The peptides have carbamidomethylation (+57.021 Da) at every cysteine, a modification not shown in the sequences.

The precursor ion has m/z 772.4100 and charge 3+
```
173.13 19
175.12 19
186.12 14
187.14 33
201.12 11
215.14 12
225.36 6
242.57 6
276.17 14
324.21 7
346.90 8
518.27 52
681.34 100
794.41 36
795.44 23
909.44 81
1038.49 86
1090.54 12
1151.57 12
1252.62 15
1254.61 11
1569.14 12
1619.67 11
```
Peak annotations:
ion	m/z
y1 +R	175.12
y2 +T	276.17
y5 +NGA	518.27
y6 +Y	681.34
y7 +L	794.41
y8 +D	909.44
y9 +E	1038.49
y10 +L	1151.57
y11 +T	1252.62
b2 +GK	186.12
internal LS-CO	173.13
internal TL-CO	187.14
internal LS	201.12
internal TL	215.14
Match: GKNVVHQLSVTLEDLYNGATR isolated at M+1 (confidence 0.90)
Modified residues: none | Elemental formula: C100H164N30O33 | Theoretical neutral mass: 2313.2077 Da | Share of listed intensity explained: 84% | Protein match: DnaJ homolog subfamily A member 1 (DNAJA1, P31689) | Protein positions: 104-124 | Residues whose order the peaks leave open: G1-K2, N3-V10, N17-A19

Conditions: Species sampled: Homo sapiens. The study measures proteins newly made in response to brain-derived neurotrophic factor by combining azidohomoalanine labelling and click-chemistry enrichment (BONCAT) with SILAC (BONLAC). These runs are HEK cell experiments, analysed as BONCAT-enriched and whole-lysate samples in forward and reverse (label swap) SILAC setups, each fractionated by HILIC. Conditions of this sample: material: cultured cells; fraction: HILIC fraction 12. Protease for the digest: trypsin. These are HCD spectra.